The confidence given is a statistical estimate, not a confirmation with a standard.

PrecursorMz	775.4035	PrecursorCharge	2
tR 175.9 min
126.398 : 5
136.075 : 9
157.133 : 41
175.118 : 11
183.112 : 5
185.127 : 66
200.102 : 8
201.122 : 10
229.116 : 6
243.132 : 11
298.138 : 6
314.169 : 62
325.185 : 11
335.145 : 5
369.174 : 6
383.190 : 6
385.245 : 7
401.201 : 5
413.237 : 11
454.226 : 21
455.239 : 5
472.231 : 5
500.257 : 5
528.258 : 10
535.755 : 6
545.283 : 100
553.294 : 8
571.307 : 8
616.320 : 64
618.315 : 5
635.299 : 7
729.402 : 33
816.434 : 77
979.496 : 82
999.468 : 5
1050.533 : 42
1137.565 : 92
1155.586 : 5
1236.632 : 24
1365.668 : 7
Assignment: ALEVSAYSLAPLC[Carbamidomethyl]R
P(correct): 99%
Alternatives: none
Theoretical neutral mass: 1548.7970 Da
Error: -2.9 ppm
Intensity explained: 88%
Backbone bonds with an ion: 11 of 13
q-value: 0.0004
Residues whose order the peaks leave open: A1-L2, P11-L12
Peak identities: 545.283 y4, 1137.565 y10, 979.496 y8, 816.434 y7, 185.127 b2, 616.320 y5, 314.169 b3, 1050.533 y9, 157.133 a2, 729.402 y6, 1236.632 y11, 175.118 y1, 243.132 int. LE, 413.237 b4, 528.258 y4-17, 201.122 int. SL, 136.075 Imm-Y, 553.294 b6-18, 571.307 b6, 1365.668 y12, 385.245 a4, 229.116 int. EV, 183.112 int. SL-18, 335.145 y2

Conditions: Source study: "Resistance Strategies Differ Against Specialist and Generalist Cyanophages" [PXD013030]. Experimental condition: organism: Synechococcus; treatment: cyanophage infection. The enzyme used for digestion was trypsin. The instrument in this experiment was Q Exactive; ions were fragmented by HCD.